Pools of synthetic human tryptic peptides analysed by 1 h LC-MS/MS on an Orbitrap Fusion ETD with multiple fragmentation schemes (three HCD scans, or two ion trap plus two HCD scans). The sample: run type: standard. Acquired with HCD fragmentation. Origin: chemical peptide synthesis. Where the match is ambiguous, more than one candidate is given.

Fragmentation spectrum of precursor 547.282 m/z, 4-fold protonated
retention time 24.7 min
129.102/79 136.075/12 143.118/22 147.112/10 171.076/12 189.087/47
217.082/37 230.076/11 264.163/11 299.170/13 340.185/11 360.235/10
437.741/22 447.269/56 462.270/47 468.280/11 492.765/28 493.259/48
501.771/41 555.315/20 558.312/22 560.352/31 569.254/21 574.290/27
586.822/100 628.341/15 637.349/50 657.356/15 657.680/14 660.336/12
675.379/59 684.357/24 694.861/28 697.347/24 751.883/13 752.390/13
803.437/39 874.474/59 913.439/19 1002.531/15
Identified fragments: y1 +K (147.11); y3 +GR (360.24); y4 +S (447.27); y5 +I (560.35); y6 +D (675.38); y7 +Q (803.44); y8 +A (874.47); y8^2 (437.74); y9 +Q (1002.53); y9^2 (501.77); y10^2 +L (558.31); y11^2 +G (586.82); y12^2 +T (637.35); y13^2 +D (694.86); y14^2 +N (751.88); b2 +SE (217.08); b5 +KPL (555.32); b6 +E (684.36); y1-H2O (129.10); y9-H2O^2 (492.77); y9-NH3^2 (493.26); y12-H2O^2 (628.34); a2 (189.09); int(ND) (230.08); int(GLQ) (299.17); int(PLE) (340.19); int(EKPL) (468.28); int(PLEND) (569.25); y14^2 isotope (752.39)
Proposed peptides:
#1 SEKPLENDTGLQAQDISGRK - high
Calculated mass: 2185.0975 Da; Order not shown by the fragments: S1-E2, K3-L5, G18-R19